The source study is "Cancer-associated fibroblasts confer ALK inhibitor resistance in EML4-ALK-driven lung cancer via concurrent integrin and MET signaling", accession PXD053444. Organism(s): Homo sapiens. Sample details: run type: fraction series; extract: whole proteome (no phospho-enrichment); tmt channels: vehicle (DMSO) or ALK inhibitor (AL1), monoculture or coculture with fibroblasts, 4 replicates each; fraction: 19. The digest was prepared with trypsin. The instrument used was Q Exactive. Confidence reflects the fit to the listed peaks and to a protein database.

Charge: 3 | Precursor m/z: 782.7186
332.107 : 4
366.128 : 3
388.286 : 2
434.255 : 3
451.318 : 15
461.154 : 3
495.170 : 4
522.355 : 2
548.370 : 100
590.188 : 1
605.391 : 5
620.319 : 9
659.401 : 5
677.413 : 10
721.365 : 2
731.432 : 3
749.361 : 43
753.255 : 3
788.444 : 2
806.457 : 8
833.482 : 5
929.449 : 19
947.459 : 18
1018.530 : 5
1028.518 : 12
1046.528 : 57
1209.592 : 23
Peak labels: y1 +K(tmtpro) at 451.32 | y2 +P at 548.37 | y3 +E at 677.41 | y4 +E at 806.46 | b1 +(tmtpro)-E at 434.26 | b3 +GE at 620.32 | b4 +E at 749.36 | b6 +PT at 947.46 | b7 +V at 1046.53 | b8 +Y at 1209.59 | y3-H2O at 659.40 | y4-H2O at 788.44 | b6-H2O at 929.45 | b7-H2O at 1028.52 | a4 at 721.37 | a7 at 1018.53 | int(SDE) at 332.11 | int(YSD) at 366.13 | int(YSDE) at 495.17
Shortlist:
1. (tmtpro)-EGEEPTVYSDEEEPK(tmtpro) | confident, 99%
Modified residues: a TMTpro tag on the N-terminus and a TMTpro tag on K15
Calculated monoisotopic mass: 2345.1408 Da
Matched intensity: 93%
Bonds covered: 10 of 14
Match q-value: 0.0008
Organism: Homo sapiens
Order taken from the database: G2-E3, P5-T6, S9-E11